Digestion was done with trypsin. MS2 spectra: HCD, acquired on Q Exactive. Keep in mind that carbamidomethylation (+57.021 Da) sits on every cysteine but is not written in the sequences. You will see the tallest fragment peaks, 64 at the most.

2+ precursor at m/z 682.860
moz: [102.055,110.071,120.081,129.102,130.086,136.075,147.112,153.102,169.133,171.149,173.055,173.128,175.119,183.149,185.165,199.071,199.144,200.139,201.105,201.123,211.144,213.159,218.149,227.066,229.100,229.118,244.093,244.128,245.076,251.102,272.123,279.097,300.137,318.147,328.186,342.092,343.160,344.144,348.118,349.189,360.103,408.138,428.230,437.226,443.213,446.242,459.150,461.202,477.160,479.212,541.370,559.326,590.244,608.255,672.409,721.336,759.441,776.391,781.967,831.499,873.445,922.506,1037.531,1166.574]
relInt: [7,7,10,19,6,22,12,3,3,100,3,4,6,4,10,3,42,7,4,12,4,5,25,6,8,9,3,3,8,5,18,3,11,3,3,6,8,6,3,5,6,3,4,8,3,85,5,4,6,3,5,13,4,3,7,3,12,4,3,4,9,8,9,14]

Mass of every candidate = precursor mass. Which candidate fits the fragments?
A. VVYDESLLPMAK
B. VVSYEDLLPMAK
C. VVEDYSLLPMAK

The answer is C.

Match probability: 99%
Ion assignments: 147.112 is y1 | 218.149 is y2 | 349.189 is y3 | 446.242 is y4 | 559.326 is y5 | 672.409 is y6 | 759.441 is y7 | 922.506 is y8 | 1037.531 is y9 | 1166.574 is y10 | 199.144 is b2 | 328.186 is b3 | 443.213 is b4 | 129.102 is y1-H2O | 130.086 is y1-NH3 | 200.139 is y2-H2O | 201.123 is y2-NH3 | 428.230 is y4-H2O | 171.149 is a2 | 183.149 is internal LP-CO | 201.105 is internal PM-CO | 211.144 is internal LP | 227.066 is internal ED-H2O | 229.100 is internal PM | 229.118 is internal VE | 245.076 is internal ED | 251.102 is internal YS | 279.097 is internal DY | 300.137 is internal PMA | 344.144 is internal VED | 408.138 is internal EDY | 479.212 is internal DYSL | 102.055 is immonium E | 136.075 is immonium Y